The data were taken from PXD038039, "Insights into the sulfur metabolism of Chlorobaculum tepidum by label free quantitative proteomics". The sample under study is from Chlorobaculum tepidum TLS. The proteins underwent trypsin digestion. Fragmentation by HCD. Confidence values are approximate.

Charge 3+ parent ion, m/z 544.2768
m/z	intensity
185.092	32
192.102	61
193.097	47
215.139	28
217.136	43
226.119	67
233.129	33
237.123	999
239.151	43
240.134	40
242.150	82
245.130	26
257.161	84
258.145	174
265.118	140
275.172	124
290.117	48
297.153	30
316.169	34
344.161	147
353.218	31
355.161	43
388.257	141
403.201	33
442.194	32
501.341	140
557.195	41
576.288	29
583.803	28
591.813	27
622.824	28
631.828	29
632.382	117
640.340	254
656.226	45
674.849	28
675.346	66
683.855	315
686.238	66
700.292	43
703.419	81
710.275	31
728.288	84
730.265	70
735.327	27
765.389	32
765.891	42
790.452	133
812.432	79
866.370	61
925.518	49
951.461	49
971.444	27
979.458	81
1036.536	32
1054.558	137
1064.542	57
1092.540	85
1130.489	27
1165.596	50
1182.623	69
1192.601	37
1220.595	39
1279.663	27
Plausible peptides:
  TYSPQEISAMILQK, carrying a sodium ion in place of a proton (+21.982 Da) at an undetermined site | probable
Protein match: Chaperone protein DnaK (dnaK, Q8KEP3)
Residues: 106-119
Neutral mass: 1629.809 Da
Marked peaks: 275.172: y2, 388.257: y3, 501.341: y4, 632.382: y5, 703.419: y6, 790.452: y7, 1054.558: y9, 1182.623: y10, 591.813: y10++, 1279.663: y11, 640.340: y11++, 683.855: y12++, 765.389: y13++, 265.118: b2, 728.288: b6, 1130.489: b10, 257.161: y2-H2O, 258.145: y2-NH3, 1165.596: y10-NH3, 631.828: y11-NH3++, 674.849: y12-H2O++, 675.346: y12-NH3++, 710.275: b6-H2O, 237.123: a2, 700.292: a6, 185.092: internal SP, 226.119: internal PQ, 242.150: internal LQ, 290.117: internal SAM, 316.169: internal AMI, 403.201: internal ISAM, 765.891: y13++ isotope